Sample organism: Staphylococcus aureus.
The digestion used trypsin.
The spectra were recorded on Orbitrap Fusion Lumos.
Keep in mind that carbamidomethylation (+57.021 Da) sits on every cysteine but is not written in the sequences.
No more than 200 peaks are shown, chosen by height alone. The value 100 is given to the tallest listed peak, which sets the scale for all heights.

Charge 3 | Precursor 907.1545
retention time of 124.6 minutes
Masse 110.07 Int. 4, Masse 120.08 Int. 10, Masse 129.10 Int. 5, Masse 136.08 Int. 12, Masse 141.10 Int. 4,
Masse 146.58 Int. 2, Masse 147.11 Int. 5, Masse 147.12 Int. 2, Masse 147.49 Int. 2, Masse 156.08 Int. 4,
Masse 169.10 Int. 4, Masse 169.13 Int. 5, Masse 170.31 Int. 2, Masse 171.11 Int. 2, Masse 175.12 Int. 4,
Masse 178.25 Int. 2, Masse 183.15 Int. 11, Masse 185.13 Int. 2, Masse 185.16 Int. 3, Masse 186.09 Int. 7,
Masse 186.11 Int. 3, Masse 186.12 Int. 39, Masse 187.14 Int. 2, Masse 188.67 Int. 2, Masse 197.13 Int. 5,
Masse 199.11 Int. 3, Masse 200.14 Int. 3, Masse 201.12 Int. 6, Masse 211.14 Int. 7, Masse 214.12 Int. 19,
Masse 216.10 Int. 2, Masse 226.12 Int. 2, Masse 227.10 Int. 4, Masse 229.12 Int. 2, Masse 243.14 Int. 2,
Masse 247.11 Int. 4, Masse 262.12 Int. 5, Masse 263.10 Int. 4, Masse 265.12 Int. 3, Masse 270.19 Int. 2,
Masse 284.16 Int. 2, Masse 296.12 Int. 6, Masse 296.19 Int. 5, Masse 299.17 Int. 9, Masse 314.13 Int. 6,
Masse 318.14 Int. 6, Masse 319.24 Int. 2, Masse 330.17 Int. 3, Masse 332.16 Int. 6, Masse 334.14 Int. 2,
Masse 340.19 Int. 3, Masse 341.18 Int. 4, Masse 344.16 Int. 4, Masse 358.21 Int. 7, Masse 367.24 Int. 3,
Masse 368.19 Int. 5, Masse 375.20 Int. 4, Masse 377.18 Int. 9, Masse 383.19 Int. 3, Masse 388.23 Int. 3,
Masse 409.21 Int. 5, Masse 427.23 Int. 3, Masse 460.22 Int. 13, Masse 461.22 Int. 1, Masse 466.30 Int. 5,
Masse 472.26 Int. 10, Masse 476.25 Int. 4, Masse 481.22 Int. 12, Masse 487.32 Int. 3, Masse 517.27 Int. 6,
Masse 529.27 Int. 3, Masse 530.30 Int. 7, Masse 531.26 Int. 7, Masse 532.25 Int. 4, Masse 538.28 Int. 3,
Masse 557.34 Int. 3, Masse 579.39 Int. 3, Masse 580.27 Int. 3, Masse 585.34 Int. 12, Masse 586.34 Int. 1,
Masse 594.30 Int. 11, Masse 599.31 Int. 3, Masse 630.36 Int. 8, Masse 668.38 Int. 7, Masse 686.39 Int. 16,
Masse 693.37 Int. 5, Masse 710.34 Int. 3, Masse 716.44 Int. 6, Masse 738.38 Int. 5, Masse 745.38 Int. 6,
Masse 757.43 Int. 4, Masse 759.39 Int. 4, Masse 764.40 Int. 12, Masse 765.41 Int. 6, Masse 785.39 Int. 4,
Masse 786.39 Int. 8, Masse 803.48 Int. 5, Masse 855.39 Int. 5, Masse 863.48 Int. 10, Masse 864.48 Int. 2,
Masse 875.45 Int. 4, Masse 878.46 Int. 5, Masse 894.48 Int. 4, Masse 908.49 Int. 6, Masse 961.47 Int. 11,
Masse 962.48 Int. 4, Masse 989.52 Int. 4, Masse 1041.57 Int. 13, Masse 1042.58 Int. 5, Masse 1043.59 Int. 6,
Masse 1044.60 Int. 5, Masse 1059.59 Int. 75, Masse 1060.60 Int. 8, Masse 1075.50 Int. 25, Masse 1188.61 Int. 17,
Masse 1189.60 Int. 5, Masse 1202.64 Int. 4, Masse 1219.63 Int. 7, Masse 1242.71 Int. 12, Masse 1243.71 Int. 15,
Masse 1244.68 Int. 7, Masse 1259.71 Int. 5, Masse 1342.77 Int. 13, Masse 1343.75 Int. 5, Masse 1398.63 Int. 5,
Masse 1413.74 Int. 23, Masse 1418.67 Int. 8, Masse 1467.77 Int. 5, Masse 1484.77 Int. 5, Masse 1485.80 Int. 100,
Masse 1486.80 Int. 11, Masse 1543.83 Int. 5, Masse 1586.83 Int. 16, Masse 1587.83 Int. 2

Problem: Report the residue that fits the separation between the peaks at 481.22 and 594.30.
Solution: The gap equals 113.08 and corresponds to leucine or isoleucine (L/I), which has a residue mass of 113.08.

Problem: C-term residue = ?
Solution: H (histidine).

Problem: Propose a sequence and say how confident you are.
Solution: NVYTAPIFNLTPESIPVVAVLHSTH
Estimated probability: 99%

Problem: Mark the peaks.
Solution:
| m/z | ion |
|---|---|
| 110.07 | immonium H |
| 120.08 | immonium F |
| 136.08 | immonium Y |
| 141.10 | int AP-CO |
| 156.08 | y1 |
| 169.10 | int AP |
| 169.13 | int PV-CO |
| 171.11 | int VA |
| 183.15 | int PI-CO |
| 186.12 | a2 |
| 197.13 | int PV |
| 199.11 | int TP |
| 201.12 | int SI |
| 211.14 | int PI |
| 214.12 | b2 |
| 227.10 | int PE |
| 247.11 | int YT-H2O |
| 262.12 | int FN |
| 265.12 | int YT |
| 296.12 | int PES-H2O |
| 296.19 | int PVV |
| 314.13 | int PES |
| 344.16 | y3 |
| 358.21 | int PIF |
| 367.24 | int PVVA |
| 375.20 | int IFN |
| 377.18 | b3 |
| 460.22 | b4-H2O |
| 466.30 | int PVVAV |
| 472.26 | int PIFN |
| 476.25 | int FNLT |
| 481.22 | y4 |
| 530.30 | y10^2+ |
| 531.26 | b5-H2O |
| 532.25 | b5-NH3 |
| 579.39 | int PVVAVL |
| 585.34 | int PIFNL |
| 586.34 | int PIFNL isotope |
| 594.30 | y5 |
| 630.36 | y12^2+ |
| 686.39 | int PIFNLT |
| 693.37 | y6 |
| 764.40 | y7 |
| 863.48 | y8 |
| 864.48 | y8 isotope |
| 1059.59 | y10 |
| 1060.60 | y10 isotope |
| 1259.71 | y12 |
| 1485.80 | y14 |
| 1486.80 | y14 isotope |

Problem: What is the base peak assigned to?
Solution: The ion observed at m/z 1485.80 is y14. It represents the last 14 residues (PESIPVVAVLHSTH), charge 1+.

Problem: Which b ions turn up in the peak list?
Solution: b2 and b3.

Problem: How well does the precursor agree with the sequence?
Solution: A theoretical m/z of 907.1533 puts the error at +1.3 ppm.

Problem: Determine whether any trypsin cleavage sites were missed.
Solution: Missed sites: 0.